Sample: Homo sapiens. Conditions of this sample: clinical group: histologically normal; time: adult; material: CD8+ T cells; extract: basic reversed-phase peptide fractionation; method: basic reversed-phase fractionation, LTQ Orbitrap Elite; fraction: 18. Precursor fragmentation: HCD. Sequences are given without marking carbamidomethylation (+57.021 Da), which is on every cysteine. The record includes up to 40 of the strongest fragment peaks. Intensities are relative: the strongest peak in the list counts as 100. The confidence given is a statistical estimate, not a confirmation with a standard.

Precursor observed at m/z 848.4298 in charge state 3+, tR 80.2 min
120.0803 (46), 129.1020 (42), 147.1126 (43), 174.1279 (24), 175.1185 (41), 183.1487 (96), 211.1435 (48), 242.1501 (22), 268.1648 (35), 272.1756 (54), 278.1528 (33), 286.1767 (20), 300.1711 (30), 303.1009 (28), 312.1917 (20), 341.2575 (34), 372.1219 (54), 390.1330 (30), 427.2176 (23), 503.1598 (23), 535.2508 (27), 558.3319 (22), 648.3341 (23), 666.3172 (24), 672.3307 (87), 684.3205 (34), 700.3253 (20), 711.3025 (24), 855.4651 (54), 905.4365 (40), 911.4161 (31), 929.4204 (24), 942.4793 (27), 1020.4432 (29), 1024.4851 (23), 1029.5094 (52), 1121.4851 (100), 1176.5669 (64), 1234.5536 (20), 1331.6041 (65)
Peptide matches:
* WLAEAEQTLGLPITDEQIQEMK (prob. 90%)
Modifications: none; Formula: C112H179N27O38S; Monoisotopic mass: 2542.2625 Da; Mass error: +2.0 ppm; Share of listed intensity explained: 46%; Bonds covered: 11 of 21; Precursor neutral mass: 2542.268 Da; Order taken from the database: W1-L2, A3-E6, Q7-T8, L9-L11, P12-I13, E16-Q17, Q19-E20
Peak identities:
120.0803 46 ?
129.1020 42 y1-H2O
147.1126 43 y1
174.1279 24 ?
175.1185 41 ?
183.1487 96 ?
211.1435 48 ?
242.1501 22 ?
268.1648 35 internal GLP
272.1756 54 a2
278.1528 33 y2
286.1767 20 ?
300.1711 30 b2
303.1009 28 ?
312.1917 20 internal PIT
341.2575 34 ?
372.1219 54 ?
390.1330 30 ?
427.2176 23 internal PITD
503.1598 23 ?
535.2508 27 y4
558.3319 22 ?
648.3341 23 y5
666.3172 24 y11^2+
672.3307 87 a6
684.3205 34 ?
700.3253 20 b6
711.3025 24 ?
855.4651 54 ?
905.4365 40 y7
911.4161 31 b8-H2O
929.4204 24 b8
942.4793 27 ?
1020.4432 29 y8
1024.4851 23 b9-H2O
1029.5094 52 ?
1121.4851 100 y9
1176.5669 64 ?
1234.5536 20 ?
1331.6041 65 ?